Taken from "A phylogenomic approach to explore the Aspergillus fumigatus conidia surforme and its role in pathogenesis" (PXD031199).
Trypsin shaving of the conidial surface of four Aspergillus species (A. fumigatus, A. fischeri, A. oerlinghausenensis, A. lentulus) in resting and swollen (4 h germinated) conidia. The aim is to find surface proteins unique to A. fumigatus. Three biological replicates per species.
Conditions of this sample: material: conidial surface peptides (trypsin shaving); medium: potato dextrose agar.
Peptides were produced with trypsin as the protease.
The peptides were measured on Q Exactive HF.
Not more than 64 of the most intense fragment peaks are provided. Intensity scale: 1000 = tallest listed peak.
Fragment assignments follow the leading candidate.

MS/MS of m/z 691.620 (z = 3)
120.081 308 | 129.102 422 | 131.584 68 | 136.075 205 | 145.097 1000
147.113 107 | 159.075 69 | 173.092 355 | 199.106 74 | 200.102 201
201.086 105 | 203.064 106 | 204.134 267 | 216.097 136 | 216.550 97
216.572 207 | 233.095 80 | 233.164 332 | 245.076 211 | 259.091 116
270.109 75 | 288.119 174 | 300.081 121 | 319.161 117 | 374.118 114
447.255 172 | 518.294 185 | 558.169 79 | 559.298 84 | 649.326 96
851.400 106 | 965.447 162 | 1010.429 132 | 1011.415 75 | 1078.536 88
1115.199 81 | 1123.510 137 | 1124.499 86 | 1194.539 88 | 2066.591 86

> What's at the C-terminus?
Lysine, i.e. K.

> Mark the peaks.
129.102 = y1-H2O | 145.097 = a2 | 147.113 = y1 | 173.092 = b2 | 203.064 = internal-DS | 204.134 = y2 | 245.076 = internal-DE | 259.091 = internal-EE | 270.109 = b3-H2O | 288.119 = b3 | 319.161 = y3 | 374.118 = internal-DEE | 447.255 = y4 | 518.294 = y5 | 649.326 = y6 | 1010.429 = y9 | 1123.510 = y10 | 1194.539 = y11

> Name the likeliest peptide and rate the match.
TADSDEEMALDDMMAKDGK
Chance of being right: 99%
Likely interfering peptide: RFPSAYENLSQA (2+, m/z 691.84): 559.298 = b5 | 851.400 = b7 | 965.447 = b8 | 1078.536 = b9